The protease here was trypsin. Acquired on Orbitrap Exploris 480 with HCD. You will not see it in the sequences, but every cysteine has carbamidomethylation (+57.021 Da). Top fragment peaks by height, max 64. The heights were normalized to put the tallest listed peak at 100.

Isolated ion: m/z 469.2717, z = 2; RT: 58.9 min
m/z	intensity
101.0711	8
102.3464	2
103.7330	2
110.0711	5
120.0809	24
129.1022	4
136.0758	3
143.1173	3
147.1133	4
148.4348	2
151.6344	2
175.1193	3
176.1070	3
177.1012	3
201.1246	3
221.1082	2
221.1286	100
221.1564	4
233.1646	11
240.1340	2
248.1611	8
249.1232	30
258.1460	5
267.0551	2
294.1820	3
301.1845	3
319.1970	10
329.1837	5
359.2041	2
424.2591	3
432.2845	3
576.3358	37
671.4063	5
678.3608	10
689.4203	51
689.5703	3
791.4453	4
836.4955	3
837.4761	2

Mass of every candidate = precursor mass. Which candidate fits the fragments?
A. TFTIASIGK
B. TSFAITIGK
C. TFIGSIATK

Selected: C, TFIGSIATK. Matched ions (b and y): 5 for A, 3 for B and 9 for C.

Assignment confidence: near certain
Fragment ions:
147.1133 → y1 +K
248.1611 → y2 +T
319.1970 → y3 +A
432.2845 → y4 +I
576.3358 → y6 +GS
689.4203 → y7 +I
836.4955 → y8 +F
249.1232 → b2 +TF
791.4453 → b8
129.1022 → y1-18
301.1845 → y3-18
671.4063 → y7-18
221.1286 → a2
201.1246 → int SI
240.1340 → int IGS-18
258.1460 → int IGS
329.1837 → int GSIA
120.0809 → F immonium